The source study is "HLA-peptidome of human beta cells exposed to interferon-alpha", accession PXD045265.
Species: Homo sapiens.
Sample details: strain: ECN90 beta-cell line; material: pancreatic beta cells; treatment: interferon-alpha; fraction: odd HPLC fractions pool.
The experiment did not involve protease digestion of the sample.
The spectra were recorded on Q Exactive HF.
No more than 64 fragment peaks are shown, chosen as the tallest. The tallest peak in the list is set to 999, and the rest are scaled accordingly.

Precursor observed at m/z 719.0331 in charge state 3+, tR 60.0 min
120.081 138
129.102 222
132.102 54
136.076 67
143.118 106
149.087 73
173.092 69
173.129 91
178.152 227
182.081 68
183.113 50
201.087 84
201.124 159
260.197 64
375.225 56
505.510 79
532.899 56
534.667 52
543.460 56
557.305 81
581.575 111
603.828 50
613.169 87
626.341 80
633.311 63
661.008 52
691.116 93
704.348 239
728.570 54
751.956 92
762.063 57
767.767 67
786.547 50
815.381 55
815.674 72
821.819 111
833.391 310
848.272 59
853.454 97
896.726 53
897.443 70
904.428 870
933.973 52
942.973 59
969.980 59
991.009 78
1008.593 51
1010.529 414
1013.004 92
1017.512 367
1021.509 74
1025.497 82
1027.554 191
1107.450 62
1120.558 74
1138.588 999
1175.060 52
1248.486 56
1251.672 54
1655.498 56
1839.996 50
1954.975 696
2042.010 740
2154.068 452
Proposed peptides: {"LSAERPLNEQIAEAEEDKI": "secure"}
Modifications: none; Chemical formula: C91H151N25O35; Calculated mass: 2154.0804 Da; Precursor mass error: -1.4 ppm; Explained intensity: 61%; Backbone bonds with an ion: 12 of 18; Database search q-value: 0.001; Order taken from the database: A3-R5, P6-E9
Peak labels:
| m/z | ion |
|---|---|
| 132.102 | y1 |
| 260.197 | y2 |
| 375.225 | y3 |
| 633.311 | y5 |
| 704.348 | y6 |
| 833.391 | y7 |
| 904.428 | y8 |
| 1017.512 | y9 |
| 1954.975 | y17 |
| 2042.010 | y18 |
| 1021.509 | y18(2+) |
| 201.124 | b2 |
| 557.305 | b5 |
| 1010.529 | b9 |
| 1138.588 | b10 |
| 1251.672 | b11 |
| 626.341 | b11(2+) |
| 815.381 | y7-18 |
| 1013.004 | y18-17(2+) |
| 183.113 | b2-18 |
| 173.129 | a2 |
| 173.092 | int(AE-28) |
| 201.087 | int(AE) |